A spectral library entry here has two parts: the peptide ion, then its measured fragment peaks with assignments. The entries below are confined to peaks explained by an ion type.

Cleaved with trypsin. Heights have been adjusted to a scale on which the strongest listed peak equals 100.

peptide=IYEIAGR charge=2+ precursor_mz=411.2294
84.045 8 E-H2O immonium
86.097 100 L/I immonium
102.056 3 E immonium
136.076 66 Y immonium
158.093 2 y1-NH3
175.119 3 y1
215.115 2 y2-NH3
232.141 4 y2
249.160 45 a2
277.155 10 b2
286.151 3 y3-NH3
293.113 4 internal YE
303.179 9 y3
416.260 14 y4
545.303 12 y5
Estimated probability: 99%

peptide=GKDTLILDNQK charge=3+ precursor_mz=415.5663
86.097 100 L/I immonium
129.102 15 y1-H2O
130.086 4 y1-NH3
147.113 7 y1
186.124 4 b2
215.140 6 internal TL
243.109 3 internal NQ
258.145 6 b5²⁺
301.153 6 b3
312.155 3 internal DTL-H2O
330.166 4 internal DTL
372.191 4 y3-NH3
389.215 11 y3
487.288 6 a5
497.273 12 b5-H2O
504.241 35 y4
515.284 16 b5
617.325 40 y5
730.414 3 y6
Estimated probability: 99%

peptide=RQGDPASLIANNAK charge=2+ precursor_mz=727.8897
101.072 4 Q immonium
129.103 21 y1-H2O
130.087 8 y1-NH3
147.113 17 y1
200.139 7 y2-H2O
201.124 14 y2-NH3
218.150 12 y2
270.109 15 internal GDP
332.191 6 y3
404.215 4 b8-H2O²⁺
429.206 5 y4-NH3
440.192 5 b4-NH3
457.215 100 b4
517.271 8 y5
712.332 6 b7
719.376 22 precursor-NH3²⁺
825.424 23 b8
938.498 16 b9
981.538 8 y10-NH3
998.572 31 y10
1009.539 6 b10
1308.683 6 b13
Estimated probability: 99%

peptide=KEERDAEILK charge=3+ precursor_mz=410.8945
86.096 100 L/I immonium
101.107 2 a1
102.055 4 E immonium
129.102 56 y1-H2O
130.086 47 y1-NH3
147.113 45 y1
242.186 2 y2-H2O
260.197 11 y2
321.148 5 b5-NH3²⁺
365.183 3 b6²⁺
420.694 1 b7-H2O²⁺
477.731 2 b8-NH3²⁺
478.231 3 b8-NH3²⁺ isotope
486.244 5 b8²⁺
530.218 1 internal EERD
841.367 58 b7-NH3
858.396 37 b7
943.486 12 a8
954.446 5 b8-NH3
971.487 9 b8
973.532 10 y8
1084.559 5 b9
1102.573 41 y9
1230.666 8 precursor
Estimated probability: 99%

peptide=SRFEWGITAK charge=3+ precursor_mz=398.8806
84.045 22 E-H2O immonium
84.081 49 K-NH3 immonium
86.097 86 L/I immonium
102.055 12 E immonium
120.081 43 F immonium
129.102 53 y1-H2O
130.086 39 y1-NH3
143.118 37 internal GI-CO
147.113 54 y1
159.092 100 W immonium
171.113 6 internal GI
197.129 12 internal IT-H2O
201.123 15 y2-NH3
215.139 7 internal IT
218.150 30 y2
227.114 28 b2-NH3
244.140 25 b2
254.151 12 internal GIT-H2O
272.160 8 internal GIT
319.197 71 y3
329.681 7 y6-NH3²⁺
391.207 17 b3
432.279 16 y4
489.302 69 y5
492.257 30 a4
520.251 76 b4
675.378 7 y6
763.352 27 b6
Estimated probability: 99%